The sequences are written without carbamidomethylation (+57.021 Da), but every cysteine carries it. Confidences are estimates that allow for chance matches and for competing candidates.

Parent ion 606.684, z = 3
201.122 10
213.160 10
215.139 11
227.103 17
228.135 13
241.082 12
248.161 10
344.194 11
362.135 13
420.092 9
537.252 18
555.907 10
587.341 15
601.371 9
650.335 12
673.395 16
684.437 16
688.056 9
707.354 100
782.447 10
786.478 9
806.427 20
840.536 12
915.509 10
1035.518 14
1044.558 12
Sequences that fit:
* VIKPVFVGATVGLSDSTK [confident]
Mods: none
Elemental formula: C83H140N20O25
Bonds covered: 8 of 17
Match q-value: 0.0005
Protein: S-adenosylmethionine synthase (metK, B1XPB0)
Position in protein: 226-243
Neutral mass: 1817.030 Da
What each peak is: y2 248.161, y5 537.252, y6 650.335, y7 707.354, y8 806.427, b2 213.160, b6 684.437, b8 840.536, internal TV 201.122, internal VGA 228.135

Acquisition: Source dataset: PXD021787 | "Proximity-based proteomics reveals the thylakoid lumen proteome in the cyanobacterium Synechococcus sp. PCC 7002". The study's record names Synechococcus sp. and Picosynechococcus sp. PCC 7002. The sample: strain: PCC 7002; material: cells; medium: A+ medium, 37 °C, continuous light; treatment: biotin-phenol 2.5 mM 30 min then H2O2 10 mM 1 min (APEX2 labelling); extract: streptavidin enrichment of biotinylated proteins, on-bead trypsin digest. Enzyme used for proteolysis: trypsin. Recorded on Q Exactive HF-X. Processing: isotope clusters collapsed and converted to charge 1; other peaks left as measured.